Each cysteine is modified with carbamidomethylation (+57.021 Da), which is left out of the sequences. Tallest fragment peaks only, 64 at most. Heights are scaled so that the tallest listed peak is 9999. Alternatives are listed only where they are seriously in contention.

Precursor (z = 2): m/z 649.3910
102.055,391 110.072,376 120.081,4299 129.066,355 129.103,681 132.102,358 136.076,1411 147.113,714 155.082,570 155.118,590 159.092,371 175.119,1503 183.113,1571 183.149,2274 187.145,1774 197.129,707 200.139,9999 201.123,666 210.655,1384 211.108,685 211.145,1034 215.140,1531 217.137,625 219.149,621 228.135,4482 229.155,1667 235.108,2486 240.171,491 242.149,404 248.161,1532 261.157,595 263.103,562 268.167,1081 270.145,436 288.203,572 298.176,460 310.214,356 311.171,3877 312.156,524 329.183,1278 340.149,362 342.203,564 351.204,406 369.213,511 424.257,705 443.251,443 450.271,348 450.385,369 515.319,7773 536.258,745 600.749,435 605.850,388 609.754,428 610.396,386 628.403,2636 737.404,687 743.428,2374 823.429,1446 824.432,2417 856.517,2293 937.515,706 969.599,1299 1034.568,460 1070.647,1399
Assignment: NLTLIDLPGITK [near certain, 99%]
Mods: none; Mass error: +1.7 ppm; Intensity explained: 63%; Bond coverage: 8 of 11; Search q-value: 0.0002; Neutral mass: 1296.767 Da; Termini: one end was not made by the enzyme
Matched peaks:
102.055,391(unassigned) 110.072,376(unassigned) 120.081,4299(unassigned) 129.066,355(unassigned) 129.103,681(y(1)-H2O) 132.102,358(unassigned) 136.076,1411(unassigned) 147.113,714(y(1)) 155.082,570(int PG) 155.118,590(unassigned) 159.092,371(unassigned) 175.119,1503(unassigned) 183.113,1571(unassigned) 183.149,2274(int LP-CO) 187.145,1774(int LT-CO) 197.129,707(int LT-H2O) 200.139,9999(a(2)) 201.123,666(unassigned) 210.655,1384(unassigned) 211.108,685(b(2)-NH3) 211.145,1034(int LP) 215.140,1531(int LT) 217.137,625(unassigned) 219.149,621(unassigned) 228.135,4482(b(2)) 229.155,1667(unassigned) 235.108,2486(unassigned) 240.171,491(unassigned) 242.149,404(unassigned) 248.161,1532(y(2)) 261.157,595(unassigned) 263.103,562(unassigned) 268.167,1081(int LPG) 270.145,436(unassigned) 288.203,572(unassigned) 298.176,460(unassigned) 310.214,356(unassigned) 311.171,3877(b(3)-H2O) 312.156,524(b(3)-NH3) 329.183,1278(b(3)) 340.149,362(unassigned) 342.203,564(int LID) 351.204,406(unassigned) 369.213,511(int PGIT) 424.257,705(b(4)-H2O) 443.251,443(int TLID) 450.271,348(unassigned) 450.385,369(unassigned) 515.319,7773(y(5)) 536.258,745(unassigned) 600.749,435(unassigned) 605.850,388(unassigned) 609.754,428(unassigned) 610.396,386(y(6)-H2O) 628.403,2636(y(6)) 737.404,687(unassigned) 743.428,2374(y(7)) 823.429,1446(unassigned) 824.432,2417(unassigned) 856.517,2293(y(8)) 937.515,706(unassigned) 969.599,1299(y(9)) 1034.568,460(unassigned) 1070.647,1399(y(10))

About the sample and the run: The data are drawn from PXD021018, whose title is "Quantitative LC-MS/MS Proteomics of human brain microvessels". Sample origin: Homo sapiens. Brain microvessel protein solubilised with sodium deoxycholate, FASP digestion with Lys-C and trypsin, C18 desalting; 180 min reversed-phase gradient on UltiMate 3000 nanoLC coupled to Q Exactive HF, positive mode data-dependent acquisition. Digestion was done with trypsin. Note that the data were acquired on Q Exactive HF with HCD fragmentation.